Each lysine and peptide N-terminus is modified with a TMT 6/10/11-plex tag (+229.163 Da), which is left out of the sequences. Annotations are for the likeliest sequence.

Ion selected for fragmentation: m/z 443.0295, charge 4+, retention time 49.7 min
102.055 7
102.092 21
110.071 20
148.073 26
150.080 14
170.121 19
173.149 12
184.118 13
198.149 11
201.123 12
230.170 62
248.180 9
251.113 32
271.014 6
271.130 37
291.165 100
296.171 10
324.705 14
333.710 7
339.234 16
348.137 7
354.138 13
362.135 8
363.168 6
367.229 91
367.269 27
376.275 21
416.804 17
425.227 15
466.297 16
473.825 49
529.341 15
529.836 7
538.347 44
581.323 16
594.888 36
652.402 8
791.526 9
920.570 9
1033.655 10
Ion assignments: {"E immonium": 102.055, "H immonium": 110.071, "b1²⁺": 184.118, "whole tag": 230.170, "b3²⁺": 291.165, "a1": 339.234, "b1": 367.229, "y2²⁺": 367.269, "y1": 376.275, "y3²⁺": 416.804, "b2": 466.297, "y4²⁺": 473.825, "y5-H2O²⁺": 529.341, "y5-NH3²⁺": 529.836, "y5²⁺": 538.347, "b3": 581.323, "y6²⁺": 594.888, "y7²⁺": 652.402}
Matches:
- HVN(deam)LENVKK (firm, 99%)
PTMs: deamidation on N3
Calculated mass: 1768.0816 Da
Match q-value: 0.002
Protein match: Uncharacterized protein (PF3D7_0822900, Q8IB63)
Position in protein: 773-781
Organism: Plasmodium falciparum
Order not fixed by the main ion series: none

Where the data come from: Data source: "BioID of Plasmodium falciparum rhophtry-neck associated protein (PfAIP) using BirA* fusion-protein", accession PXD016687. Organism(s): Plasmodium falciparum. Recorded for this sample: material: schizont-infected erythrocytes; genotype: PfAIP-2xFKBP-GFP with mCherry-FRB-BirA* ligase; extract: streptavidin enrichment of biotinylated proteins; method: TMT labelling, nanoLC-MS/MS Q Exactive Plus, positive DDA; mixed samples: rapalog-treated and untreated. Cleaved with trypsin.